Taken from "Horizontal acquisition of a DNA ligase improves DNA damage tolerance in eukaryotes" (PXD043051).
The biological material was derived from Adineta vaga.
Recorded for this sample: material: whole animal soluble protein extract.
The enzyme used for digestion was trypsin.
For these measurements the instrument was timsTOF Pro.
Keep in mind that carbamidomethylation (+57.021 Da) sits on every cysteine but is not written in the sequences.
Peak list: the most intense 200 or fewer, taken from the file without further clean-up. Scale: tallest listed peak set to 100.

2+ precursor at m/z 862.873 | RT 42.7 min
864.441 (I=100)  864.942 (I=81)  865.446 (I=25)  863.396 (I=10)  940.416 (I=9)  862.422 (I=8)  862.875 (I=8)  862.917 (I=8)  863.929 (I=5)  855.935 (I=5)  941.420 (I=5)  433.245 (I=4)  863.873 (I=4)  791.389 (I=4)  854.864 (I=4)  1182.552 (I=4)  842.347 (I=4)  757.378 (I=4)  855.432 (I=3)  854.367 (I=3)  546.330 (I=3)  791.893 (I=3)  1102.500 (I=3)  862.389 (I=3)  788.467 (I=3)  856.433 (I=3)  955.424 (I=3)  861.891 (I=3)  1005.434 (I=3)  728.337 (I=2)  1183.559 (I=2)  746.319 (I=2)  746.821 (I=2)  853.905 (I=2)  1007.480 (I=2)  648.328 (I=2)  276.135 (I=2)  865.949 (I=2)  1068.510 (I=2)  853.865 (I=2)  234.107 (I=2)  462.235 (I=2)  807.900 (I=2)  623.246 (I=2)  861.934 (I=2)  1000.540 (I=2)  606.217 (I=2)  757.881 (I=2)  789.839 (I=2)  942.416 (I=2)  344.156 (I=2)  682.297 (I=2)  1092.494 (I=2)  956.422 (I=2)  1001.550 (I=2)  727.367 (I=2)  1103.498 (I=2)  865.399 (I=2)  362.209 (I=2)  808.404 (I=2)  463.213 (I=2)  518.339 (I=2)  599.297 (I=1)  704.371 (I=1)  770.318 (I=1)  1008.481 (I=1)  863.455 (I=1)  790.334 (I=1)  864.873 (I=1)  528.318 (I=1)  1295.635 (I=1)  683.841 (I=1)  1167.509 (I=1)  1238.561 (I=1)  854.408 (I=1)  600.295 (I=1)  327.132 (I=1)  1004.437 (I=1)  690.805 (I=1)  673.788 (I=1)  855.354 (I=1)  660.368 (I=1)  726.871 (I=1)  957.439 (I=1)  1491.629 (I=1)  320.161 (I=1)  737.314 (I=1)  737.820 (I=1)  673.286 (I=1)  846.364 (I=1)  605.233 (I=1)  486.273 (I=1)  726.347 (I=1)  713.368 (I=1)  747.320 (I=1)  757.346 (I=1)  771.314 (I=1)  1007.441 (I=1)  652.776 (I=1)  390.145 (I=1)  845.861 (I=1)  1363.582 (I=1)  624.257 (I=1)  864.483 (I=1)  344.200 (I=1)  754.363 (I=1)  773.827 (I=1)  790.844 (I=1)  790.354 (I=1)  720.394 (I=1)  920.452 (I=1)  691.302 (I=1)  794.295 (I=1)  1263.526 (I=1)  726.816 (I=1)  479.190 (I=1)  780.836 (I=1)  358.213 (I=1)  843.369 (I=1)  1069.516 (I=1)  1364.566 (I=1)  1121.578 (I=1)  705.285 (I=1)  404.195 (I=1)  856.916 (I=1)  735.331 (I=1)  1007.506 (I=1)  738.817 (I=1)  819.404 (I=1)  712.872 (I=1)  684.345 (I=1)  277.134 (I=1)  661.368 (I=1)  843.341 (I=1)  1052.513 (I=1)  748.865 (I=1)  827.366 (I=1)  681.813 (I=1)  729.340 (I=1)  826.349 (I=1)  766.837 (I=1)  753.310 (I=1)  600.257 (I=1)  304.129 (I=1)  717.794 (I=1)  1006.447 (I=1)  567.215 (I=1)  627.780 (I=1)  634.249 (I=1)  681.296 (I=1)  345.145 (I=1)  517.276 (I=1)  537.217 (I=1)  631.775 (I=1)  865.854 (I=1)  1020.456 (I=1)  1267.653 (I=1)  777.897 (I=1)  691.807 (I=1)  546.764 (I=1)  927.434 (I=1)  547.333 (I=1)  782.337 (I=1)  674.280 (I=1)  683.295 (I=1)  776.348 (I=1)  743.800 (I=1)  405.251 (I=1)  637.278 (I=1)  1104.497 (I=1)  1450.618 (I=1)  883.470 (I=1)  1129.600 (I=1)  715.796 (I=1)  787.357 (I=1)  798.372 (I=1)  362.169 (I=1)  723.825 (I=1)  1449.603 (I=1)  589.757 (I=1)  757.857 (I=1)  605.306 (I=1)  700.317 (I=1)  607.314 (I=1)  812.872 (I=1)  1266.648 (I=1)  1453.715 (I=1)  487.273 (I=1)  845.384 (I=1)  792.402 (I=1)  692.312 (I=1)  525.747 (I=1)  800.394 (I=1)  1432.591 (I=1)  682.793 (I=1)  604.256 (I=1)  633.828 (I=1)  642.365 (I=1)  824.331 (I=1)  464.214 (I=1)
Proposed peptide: FQQDDAHIFCTQSQ [almost certain, 99%]
PTMs: only the fixed ones
Elemental formula: C73H105N21O26S
Calculated mass: 1723.7260 Da
Intensity explained: 15%
Fragment annotation: 862.875 [p++] | 854.864 [p-NH3++ isotope] | 842.347 [b7] | 854.367 [p-NH3++] | 1102.500 [b9] | 955.424 [b8] | 746.319 [b12++] | 746.821 [b12++ isotope] | 276.135 [b2] | 853.865 [p-H2O++] | 234.107 [y2] | 623.246 [y5] | 606.217 [y5-NH3] | 789.839 [b13++] | 344.156 [y3-H2O] | 682.297 [b11++] | 956.422 [b8 isotope] | 1103.498 [b9 isotope] | 865.399 [y7-H2O] | 463.213 [y4] | 770.318 [y6] | 790.334 [b13++ isotope] | 673.788 [b11-NH3++] | 1491.629 [b12] | 737.314 [b12-H2O++] | 737.820 [b12-H2O++ isotope] | 673.286 [b11-H2O++] | 605.233 [y5-H2O] | 747.320 [b12++ 2nd isotope] | 771.314 [y6 isotope] | 652.776 [y11-NH3++] | 390.145 [int CTQ] | 1363.582 [b11] | 780.836 [b13-H2O++] | 705.285 [b6] | 404.195 [b3] | 634.249 [b5] | 345.145 [y3-NH3] | 537.217 [int FCTQ] | 631.775 [b10++] | 1020.456 [y8] | 927.434 [a8] | 683.295 [b11++ 2nd isotope] | 1104.497 [b9 2nd isotope] | 1450.618 [y12 isotope] | 362.169 [y3] | 1449.603 [y12] | 1432.591 [y12-NH3] | 682.793 [b11++ isotope] | 824.331 [b7-H2O] | 464.214 [y4 isotope]